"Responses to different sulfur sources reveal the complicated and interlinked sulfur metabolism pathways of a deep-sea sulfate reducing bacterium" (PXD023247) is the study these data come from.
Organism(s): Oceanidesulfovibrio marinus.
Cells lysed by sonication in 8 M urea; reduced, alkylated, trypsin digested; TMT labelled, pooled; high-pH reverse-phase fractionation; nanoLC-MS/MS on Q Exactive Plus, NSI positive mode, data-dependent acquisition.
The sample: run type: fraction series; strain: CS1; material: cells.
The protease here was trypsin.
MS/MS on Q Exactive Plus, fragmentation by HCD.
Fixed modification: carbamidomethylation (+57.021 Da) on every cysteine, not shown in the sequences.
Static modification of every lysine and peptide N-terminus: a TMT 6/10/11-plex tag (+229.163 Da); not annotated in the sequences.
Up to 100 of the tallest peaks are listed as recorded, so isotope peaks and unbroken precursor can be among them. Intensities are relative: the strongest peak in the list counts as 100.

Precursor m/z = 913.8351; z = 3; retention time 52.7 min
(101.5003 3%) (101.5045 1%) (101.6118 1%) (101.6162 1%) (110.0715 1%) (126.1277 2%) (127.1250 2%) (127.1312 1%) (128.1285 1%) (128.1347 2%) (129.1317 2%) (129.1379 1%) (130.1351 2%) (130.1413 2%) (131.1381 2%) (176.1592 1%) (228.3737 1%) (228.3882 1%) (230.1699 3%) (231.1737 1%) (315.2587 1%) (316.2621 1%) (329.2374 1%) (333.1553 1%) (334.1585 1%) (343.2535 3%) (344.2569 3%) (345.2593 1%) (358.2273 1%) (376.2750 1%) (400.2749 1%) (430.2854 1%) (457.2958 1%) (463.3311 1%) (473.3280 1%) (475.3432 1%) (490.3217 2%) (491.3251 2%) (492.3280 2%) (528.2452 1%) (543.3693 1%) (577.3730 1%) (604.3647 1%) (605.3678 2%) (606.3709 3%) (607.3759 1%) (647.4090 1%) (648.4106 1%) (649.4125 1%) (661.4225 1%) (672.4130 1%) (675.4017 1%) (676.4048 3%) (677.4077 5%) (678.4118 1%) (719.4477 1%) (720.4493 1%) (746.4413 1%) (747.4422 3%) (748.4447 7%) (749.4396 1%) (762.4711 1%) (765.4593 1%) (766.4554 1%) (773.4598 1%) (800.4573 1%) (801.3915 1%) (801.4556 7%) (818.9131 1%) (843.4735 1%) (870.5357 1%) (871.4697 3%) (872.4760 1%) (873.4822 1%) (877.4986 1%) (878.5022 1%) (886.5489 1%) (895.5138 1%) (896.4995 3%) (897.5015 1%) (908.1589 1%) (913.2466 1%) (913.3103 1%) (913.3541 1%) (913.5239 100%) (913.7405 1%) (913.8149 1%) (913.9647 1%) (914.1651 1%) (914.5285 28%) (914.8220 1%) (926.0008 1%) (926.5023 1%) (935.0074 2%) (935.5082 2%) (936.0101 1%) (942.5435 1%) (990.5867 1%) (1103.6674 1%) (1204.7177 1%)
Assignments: H immonium at 110.0715; reporter ion at 126.1277; reporter ion at 127.1250; reporter ion at 127.1312; reporter ion at 128.1285; reporter ion at 128.1347; reporter ion at 129.1317; reporter ion at 129.1379; reporter ion at 130.1351; reporter ion at 130.1413; reporter ion at 131.1381; tag ion at 230.1699; tag ion isotope at 231.1737; b1 at 358.2273; y1 at 376.2750; b2 at 457.2958; y2 at 475.3432; y3 at 661.4225; y4 at 762.4711; b13 2+ at 818.9131; a6 at 843.4735; b6 at 871.4697; b6 isotope at 872.4760; b6 2nd isotope at 873.4822; y5 at 877.4986; y5 isotope at 878.5022; y14-H2O 2+ at 926.0008; y14-H2O 2+ isotope at 926.5023; y14 2+ at 935.0074; y14 2+ isotope at 935.5082; y14 2+ 2nd isotope at 936.0101; y6 at 990.5867; y7 at 1103.6674; y8 at 1204.7177
Putative peptide: QVQ(deam)GIDPPFADHTLIDTWVK (confidence 90%)
PTMs: deamidation on Q3
Calculated monoisotopic mass: 2738.4685 Da
Precursor mass error: +5.5 ppm
Intensity explained: 14%
Bonds covered: 11 of 19
Source protein: Uncharacterized protein (DQK91_06495, A0A6P1ZLJ5)
Organism: Oceanidesulfovibrio marinus
Observed mass: 2738.483 Da